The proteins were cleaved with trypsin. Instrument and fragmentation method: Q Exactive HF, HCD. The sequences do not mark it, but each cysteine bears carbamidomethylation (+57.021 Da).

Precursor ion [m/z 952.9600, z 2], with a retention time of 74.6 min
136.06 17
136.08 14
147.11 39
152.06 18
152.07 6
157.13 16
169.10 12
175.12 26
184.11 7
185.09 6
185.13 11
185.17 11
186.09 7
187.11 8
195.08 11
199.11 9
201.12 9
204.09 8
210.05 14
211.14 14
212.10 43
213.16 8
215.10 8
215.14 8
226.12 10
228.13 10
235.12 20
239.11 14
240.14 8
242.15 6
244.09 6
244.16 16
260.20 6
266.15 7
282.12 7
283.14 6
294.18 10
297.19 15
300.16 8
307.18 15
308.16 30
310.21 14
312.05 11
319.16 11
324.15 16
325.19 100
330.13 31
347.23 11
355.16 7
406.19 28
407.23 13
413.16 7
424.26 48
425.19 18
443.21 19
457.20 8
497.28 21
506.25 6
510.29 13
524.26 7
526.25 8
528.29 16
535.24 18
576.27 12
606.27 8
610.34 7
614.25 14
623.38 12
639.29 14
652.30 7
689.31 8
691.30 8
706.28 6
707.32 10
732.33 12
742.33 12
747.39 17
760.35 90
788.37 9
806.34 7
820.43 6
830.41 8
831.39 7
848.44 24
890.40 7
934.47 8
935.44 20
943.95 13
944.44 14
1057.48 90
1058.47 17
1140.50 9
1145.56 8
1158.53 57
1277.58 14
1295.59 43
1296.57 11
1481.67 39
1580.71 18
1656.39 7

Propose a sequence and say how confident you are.
NPIVWHTPAEPQESGDK [high]

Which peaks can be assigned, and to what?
{"147.11": "y1", "169.10": "int. PA", "184.11": "a2", "185.17": "int. IV-CO", "195.08": "b2-NH3", "199.11": "int. TP", "211.14": "int. PI", "212.10": "b2", "213.16": "int. IV", "226.12": "int. PQ", "239.11": "int. HT", "297.19": "a3", "307.18": "b3-H2O", "308.16": "b3-NH3", "310.21": "int. PIV", "319.16": "y3", "324.15": "int. WH", "325.19": "b3", "355.16": "int. EPQ", "406.19": "y4", "407.23": "b4-NH3", "424.26": "b4", "425.19": "int. WHT", "524.26": "int. VWHT", "535.24": "y5", "610.34": "b5", "614.25": "int. PQESGD", "639.29": "y12-H2O++", "652.30": "int. PAEPQE", "732.33": "y13-H2O++", "742.33": "y7-H2O", "747.39": "b6", "760.35": "y7", "848.44": "b7", "943.95": "p-H2O++", "944.44": "p-NH3++", "1057.48": "y10", "1140.50": "y11-H2O", "1145.56": "b10", "1158.53": "y11", "1277.58": "y12-H2O", "1295.59": "y12", "1481.67": "y13", "1580.71": "y14"}

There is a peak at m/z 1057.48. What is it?
m/z 1057.48 corresponds to y10, i.e. the last 10 residues (PAEPQESGDK), charge 1+.

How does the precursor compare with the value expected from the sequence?
The computed m/z is 952.9605; the error is therefore -0.5 ppm.